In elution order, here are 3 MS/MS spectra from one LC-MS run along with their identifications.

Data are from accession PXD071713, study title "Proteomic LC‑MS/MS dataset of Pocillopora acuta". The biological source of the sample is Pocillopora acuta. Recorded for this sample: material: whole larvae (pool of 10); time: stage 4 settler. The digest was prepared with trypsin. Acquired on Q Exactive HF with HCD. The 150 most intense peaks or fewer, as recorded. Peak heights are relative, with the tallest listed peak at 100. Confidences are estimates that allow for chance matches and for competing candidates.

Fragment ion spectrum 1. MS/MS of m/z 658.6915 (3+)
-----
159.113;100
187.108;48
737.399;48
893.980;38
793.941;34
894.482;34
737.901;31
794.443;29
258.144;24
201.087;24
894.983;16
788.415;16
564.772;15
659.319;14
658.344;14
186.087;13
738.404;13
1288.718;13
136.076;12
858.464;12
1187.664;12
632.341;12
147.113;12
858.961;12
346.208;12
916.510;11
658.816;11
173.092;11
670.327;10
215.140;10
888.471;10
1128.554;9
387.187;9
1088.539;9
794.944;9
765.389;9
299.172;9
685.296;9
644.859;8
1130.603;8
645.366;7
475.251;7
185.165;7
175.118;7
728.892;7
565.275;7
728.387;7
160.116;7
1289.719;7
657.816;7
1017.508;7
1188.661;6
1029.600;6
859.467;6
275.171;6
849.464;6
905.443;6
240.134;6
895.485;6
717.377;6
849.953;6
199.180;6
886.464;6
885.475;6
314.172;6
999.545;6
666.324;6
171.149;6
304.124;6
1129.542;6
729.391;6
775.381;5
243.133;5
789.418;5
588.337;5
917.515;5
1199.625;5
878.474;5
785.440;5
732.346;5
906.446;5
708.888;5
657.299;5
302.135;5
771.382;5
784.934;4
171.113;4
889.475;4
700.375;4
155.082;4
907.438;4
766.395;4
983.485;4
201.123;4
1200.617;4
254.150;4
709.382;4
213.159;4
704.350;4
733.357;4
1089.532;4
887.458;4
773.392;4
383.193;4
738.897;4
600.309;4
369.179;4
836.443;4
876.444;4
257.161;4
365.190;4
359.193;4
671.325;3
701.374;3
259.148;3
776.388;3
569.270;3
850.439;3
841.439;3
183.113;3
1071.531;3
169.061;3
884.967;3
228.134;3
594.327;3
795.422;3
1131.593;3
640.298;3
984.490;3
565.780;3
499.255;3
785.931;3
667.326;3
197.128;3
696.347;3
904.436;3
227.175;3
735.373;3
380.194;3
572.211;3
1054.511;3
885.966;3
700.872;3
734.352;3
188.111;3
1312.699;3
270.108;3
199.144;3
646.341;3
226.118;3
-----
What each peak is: {"147.113": "y1", "159.113": "a2", "160.116": "a2 M+1", "171.113": "int. VA", "173.092": "int. AE-CO", "186.087": "int. GQ", "187.108": "b2", "188.111": "b2 M+1", "197.128": "int. TL-H2O", "201.087": "int. AE", "215.140": "int. TL", "240.134": "b3-H2O", "243.133": "int. EL", "257.161": "y2-H2O", "258.144": "b3", "259.148": "b3 M+1", "275.171": "y2", "299.172": "int. LGQ", "314.172": "int. AEL", "346.208": "y3", "359.193": "y6 2+", "369.179": "b4-H2O", "387.187": "b4", "475.251": "y4", "588.337": "y5", "644.859": "y12 2+", "645.366": "y12 2+ M+1", "700.375": "y13-NH3 2+", "700.872": "y13-NH3 2+ M+1", "701.374": "y13-NH3 2+ M+2", "708.888": "y13 2+", "717.377": "y6", "728.387": "y14-H2O 2+", "728.892": "y14-NH3 2+", "729.391": "y14-NH3 2+ M+1", "737.399": "y14 2+", "737.901": "y14 2+ M+1", "738.404": "y14 2+ M+2", "771.382": "y7-NH3", "784.934": "y15-H2O 2+", "785.440": "y15-H2O 2+ M+1", "788.415": "y7", "789.418": "y7 M+1", "793.941": "y15 2+", "794.443": "y15 2+ M+1", "794.944": "y15 2+ M+2", "841.439": "b17-NH3 2+", "849.464": "y16-H2O 2+", "849.953": "b17 2+", "858.464": "y16 2+", "858.961": "y16 2+ M+1", "859.467": "y16 2+ M+2", "884.967": "y17-H2O 2+", "885.475": "y17-NH3 2+", "893.980": "y17 2+", "894.482": "y17 2+ M+1", "894.983": "y17 2+ M+2", "895.485": "y17 2+ M+3", "916.510": "y8", "917.515": "y8 M+1", "1029.600": "y9", "1187.664": "y11", "1188.661": "y11 M+1", "1288.718": "y12", "1289.719": "y12 M+1"}
Plausible peptides:
1. SVAELGQTGTLKAEIEAQK at M+1: secure
Bond coverage: 16 of 18 | Observed mass: 1973.053 Da (M+1 peak)

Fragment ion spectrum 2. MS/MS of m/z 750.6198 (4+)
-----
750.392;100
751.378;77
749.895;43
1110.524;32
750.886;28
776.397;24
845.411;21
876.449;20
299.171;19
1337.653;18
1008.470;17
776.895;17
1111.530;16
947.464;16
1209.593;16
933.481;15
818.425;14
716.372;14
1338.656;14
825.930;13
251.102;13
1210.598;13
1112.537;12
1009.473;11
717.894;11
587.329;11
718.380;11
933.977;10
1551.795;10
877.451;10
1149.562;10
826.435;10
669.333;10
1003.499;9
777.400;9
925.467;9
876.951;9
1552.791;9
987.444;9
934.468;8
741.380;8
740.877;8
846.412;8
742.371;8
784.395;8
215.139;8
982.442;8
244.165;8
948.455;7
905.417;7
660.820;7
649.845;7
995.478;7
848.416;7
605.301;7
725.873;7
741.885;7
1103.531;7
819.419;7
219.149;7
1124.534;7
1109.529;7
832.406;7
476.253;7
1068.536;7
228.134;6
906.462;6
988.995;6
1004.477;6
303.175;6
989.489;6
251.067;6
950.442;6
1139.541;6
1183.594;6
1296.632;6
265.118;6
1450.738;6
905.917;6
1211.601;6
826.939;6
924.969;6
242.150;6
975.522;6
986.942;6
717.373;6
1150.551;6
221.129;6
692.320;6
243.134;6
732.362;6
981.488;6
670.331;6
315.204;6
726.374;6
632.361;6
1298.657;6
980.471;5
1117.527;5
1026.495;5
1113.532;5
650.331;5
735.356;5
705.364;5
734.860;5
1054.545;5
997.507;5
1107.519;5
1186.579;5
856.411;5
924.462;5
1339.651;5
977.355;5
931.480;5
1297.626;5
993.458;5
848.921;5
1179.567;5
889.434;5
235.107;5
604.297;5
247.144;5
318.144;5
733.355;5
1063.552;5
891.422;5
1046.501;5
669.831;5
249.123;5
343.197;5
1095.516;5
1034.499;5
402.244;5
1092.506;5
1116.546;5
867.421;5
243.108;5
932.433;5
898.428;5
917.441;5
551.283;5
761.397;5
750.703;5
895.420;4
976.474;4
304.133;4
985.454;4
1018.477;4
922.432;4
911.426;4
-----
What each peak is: {"299.171": "b3", "343.197": "int. TIQ", "476.253": "y4", "605.301": "y10 2+", "632.361": "y5", "660.820": "y11-NH3 2+", "669.333": "y11 2+", "669.831": "y11 2+ M+1", "670.331": "y11 2+ M+2", "705.364": "b7", "725.873": "y12 2+", "726.374": "y12 2+ M+1", "761.397": "y6", "776.397": "b8", "777.400": "b8 M+1", "818.425": "y7", "825.930": "y14 2+", "826.435": "y14 2+ M+1", "826.939": "y14 2+ M+2", "876.449": "y15 2+", "876.951": "y15 2+ M+1", "877.451": "y15 2+ M+2", "891.422": "b9", "924.462": "y16-H2O 2+", "924.969": "y16-H2O 2+ M+1", "925.467": "y16-H2O 2+ M+2", "933.481": "y16 2+", "933.977": "y16 2+ M+1", "947.464": "y8", "976.474": "y26 3+", "987.444": "b10-H2O", "988.995": "y17-NH3 2+", "989.489": "y17-NH3 2+ M+1", "997.507": "y17 2+", "1054.545": "y18 2+", "1092.506": "y9-H2O", "1103.531": "y19-NH3 2+", "1110.524": "y9", "1111.530": "y9 M+1", "1112.537": "y9 M+2", "1113.532": "y9 M+3", "1209.593": "y10", "1210.598": "y10 M+1", "1211.601": "y10 M+2", "1337.653": "y11", "1338.656": "y11 M+1", "1339.651": "y11 M+2", "1450.738": "y12", "1551.795": "y13", "1552.791": "y13 M+1"}
Plausible peptides:
1. AQVFSTAADNQNTVTIQVYEGERPMTK at M+1: probable
Bond coverage: 19 of 26 | Observed mass: 2998.450 Da (M+1 peak)

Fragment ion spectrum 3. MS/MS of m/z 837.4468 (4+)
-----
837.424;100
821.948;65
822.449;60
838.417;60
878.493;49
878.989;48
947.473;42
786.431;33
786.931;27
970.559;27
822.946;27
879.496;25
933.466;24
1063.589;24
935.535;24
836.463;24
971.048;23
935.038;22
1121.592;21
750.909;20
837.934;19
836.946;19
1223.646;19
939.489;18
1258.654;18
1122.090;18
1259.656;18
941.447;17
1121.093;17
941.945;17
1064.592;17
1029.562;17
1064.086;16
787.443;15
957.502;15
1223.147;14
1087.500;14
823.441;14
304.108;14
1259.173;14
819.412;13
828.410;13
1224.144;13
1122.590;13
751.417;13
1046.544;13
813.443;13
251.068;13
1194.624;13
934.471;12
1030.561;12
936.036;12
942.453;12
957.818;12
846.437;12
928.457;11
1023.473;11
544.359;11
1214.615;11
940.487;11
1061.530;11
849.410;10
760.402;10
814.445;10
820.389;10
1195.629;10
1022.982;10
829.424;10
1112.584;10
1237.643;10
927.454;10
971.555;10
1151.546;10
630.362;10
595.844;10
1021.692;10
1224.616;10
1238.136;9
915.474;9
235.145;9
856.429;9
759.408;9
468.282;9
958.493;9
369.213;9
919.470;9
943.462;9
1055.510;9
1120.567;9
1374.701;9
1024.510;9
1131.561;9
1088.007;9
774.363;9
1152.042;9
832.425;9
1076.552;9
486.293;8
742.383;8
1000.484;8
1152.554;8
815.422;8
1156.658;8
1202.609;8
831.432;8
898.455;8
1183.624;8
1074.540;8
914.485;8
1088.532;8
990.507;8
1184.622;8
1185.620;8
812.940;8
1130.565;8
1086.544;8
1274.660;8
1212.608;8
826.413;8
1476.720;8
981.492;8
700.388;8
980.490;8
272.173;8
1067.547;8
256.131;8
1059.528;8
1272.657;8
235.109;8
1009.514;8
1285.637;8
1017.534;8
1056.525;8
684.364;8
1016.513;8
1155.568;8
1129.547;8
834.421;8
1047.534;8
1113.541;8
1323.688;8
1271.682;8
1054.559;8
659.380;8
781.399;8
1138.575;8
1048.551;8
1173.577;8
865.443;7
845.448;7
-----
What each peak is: {"369.213": "b4-H2O", "468.282": "b5-H2O", "486.293": "b5", "544.359": "y4", "659.380": "y5", "700.388": "y11 2+", "742.383": "y12-NH3 2+", "750.909": "y12 2+", "751.417": "y12 2+ M+1", "786.431": "y13 2+", "786.931": "y13 2+ M+1", "812.940": "y14-H2O 2+", "813.443": "y14-NH3 2+", "821.948": "y14 2+", "822.449": "y14 2+ M+1", "822.946": "y14 2+ M+2", "823.441": "y14 2+ M+3", "836.946": "precursor 4+", "878.493": "y15 2+", "878.989": "y15 2+ M+1", "879.496": "y15 2+ M+2", "935.038": "y16 2+", "935.535": "y16 2+ M+1", "936.036": "y16 2+ M+2", "970.559": "y17 2+", "1054.559": "y19-H2O 2+", "1063.589": "y19 2+", "1064.086": "y19 2+ M+1", "1064.592": "y19 2+ M+2", "1112.584": "y20-NH3 2+", "1121.093": "y20 2+", "1121.592": "y20 2+ M+1", "1122.090": "y20 2+ M+2", "1122.590": "y20 2+ M+3", "1156.658": "y9", "1194.624": "y21 2+", "1214.615": "y22-NH3 2+", "1223.147": "y22 2+", "1223.646": "y22 2+ M+1", "1224.144": "y22 2+ M+2", "1258.654": "y23 2+", "1476.720": "b15"}
Plausible peptides:
1. VLSSVLTEAGFDGEALIAATQDQQIKDQLRK at M+2: secure
Bond coverage: 16 of 30 | Observed mass: 3345.758 Da (M+2 peak)